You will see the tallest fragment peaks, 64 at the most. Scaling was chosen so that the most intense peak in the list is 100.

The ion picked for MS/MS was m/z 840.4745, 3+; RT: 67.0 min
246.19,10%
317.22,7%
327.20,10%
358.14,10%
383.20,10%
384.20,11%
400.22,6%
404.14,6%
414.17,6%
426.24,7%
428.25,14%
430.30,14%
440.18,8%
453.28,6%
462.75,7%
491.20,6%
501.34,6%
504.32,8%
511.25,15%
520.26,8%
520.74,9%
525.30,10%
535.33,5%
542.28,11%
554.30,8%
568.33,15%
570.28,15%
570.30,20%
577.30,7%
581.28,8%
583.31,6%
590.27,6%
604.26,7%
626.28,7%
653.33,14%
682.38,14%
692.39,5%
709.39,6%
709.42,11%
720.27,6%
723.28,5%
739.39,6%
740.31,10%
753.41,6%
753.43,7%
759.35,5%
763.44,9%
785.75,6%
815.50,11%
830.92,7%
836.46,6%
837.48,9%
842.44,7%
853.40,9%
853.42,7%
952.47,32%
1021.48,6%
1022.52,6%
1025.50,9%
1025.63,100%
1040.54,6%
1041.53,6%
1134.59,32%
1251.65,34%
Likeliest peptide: IVNENPGEVSLVATAPLTNVALAVK, probability 90%
Modifications: none; Molecular formula: C112H191N29O36; Matched intensity: 46%; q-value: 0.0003; Precursor neutral mass: 2518.402 Da
Ions assigned: 1025.63 is y10, 1251.65 is b12, 1134.59 is b11-H2O, 952.47 is b9, 570.30 is b5, 428.25 is internal LTNV, 430.30 is y4, 815.50 is y8, 358.14 is internal NEN, 525.30 is internal PLTNV, 327.20 is b3, 853.40 is b8, 504.32 is y10-H2O^2+, 317.22 is y3, 1021.48 is b10-H2O, 501.34 is y5

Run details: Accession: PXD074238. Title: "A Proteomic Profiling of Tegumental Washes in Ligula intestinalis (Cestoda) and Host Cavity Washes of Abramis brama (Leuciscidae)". Sample details: extract: PBS wash with protease inhibitors. Digestion was done with trypsin. Source instrument: timsTOF Pro.